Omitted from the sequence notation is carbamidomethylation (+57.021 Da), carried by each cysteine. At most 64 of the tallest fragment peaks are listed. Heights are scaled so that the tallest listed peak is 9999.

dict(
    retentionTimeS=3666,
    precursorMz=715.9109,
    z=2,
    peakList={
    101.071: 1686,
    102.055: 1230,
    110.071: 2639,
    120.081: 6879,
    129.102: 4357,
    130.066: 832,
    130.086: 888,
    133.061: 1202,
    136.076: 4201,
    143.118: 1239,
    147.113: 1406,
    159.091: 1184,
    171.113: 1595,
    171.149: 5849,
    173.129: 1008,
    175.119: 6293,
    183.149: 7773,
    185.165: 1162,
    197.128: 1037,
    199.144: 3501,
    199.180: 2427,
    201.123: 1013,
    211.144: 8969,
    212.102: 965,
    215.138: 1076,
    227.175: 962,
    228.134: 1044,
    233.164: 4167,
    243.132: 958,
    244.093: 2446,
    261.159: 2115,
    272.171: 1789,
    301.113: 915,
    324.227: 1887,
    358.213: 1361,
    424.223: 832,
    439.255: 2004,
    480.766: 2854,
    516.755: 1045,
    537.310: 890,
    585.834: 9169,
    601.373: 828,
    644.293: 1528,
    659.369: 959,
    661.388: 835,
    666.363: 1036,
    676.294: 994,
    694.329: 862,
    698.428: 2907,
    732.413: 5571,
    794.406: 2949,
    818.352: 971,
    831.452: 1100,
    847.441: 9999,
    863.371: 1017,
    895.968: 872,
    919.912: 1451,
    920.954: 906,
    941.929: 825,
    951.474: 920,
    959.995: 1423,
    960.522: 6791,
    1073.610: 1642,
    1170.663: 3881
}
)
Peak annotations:
y1: 175.119
y2: 272.171
y6: 732.413
y7: 847.441
y7++: 424.223
y8: 960.522
y8++: 480.766
y9: 1073.610
y9++: 537.310
y10: 1170.663
y10++: 585.834
y11++: 659.369
b2: 261.159
b3: 358.213
a2: 233.164
int. PL-CO: 183.149
int. LI-CO: 199.180
int. PL: 211.144
int. LI: 227.175
int. DAN: 301.113
int. PLI: 324.227
int. PLID: 439.255
imm. F: 120.081
Candidates:
#1 LFPLIDANFKPR | probable
#2 LFPIIDANFKPR | outside chance
I/L variants: identical fragment masses.
Elemental formula: C69H107N17O16 | Theoretical neutral mass: 1429.8082 Da | Mass error: -0.6 ppm | Explained intensity: 58% | Bond coverage: 8 of 11 | Residues the ladder does not order: A7-K10

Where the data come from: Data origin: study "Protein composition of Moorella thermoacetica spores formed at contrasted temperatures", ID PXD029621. The sample under study is from Moorella thermoacetica ATCC 39073. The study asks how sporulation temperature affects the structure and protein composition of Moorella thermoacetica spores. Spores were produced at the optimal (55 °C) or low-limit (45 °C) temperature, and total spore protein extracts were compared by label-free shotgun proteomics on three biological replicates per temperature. Spores lysed by bead beating, proteins given a short SDS-PAGE migration and in-gel trypsin digestion; nanoLC C18 75-min gradient on a Q Exactive Plus, data-dependent HCD, label-free spectral counting. Sample details: strain: ATCC 39073; material: spores; treatment: sporulation at 55 °C; medium: meat liver agar; extract: total spore protein extract. Digestion was done with trypsin. Instrument = Exactive Plus; fragmentation = HCD.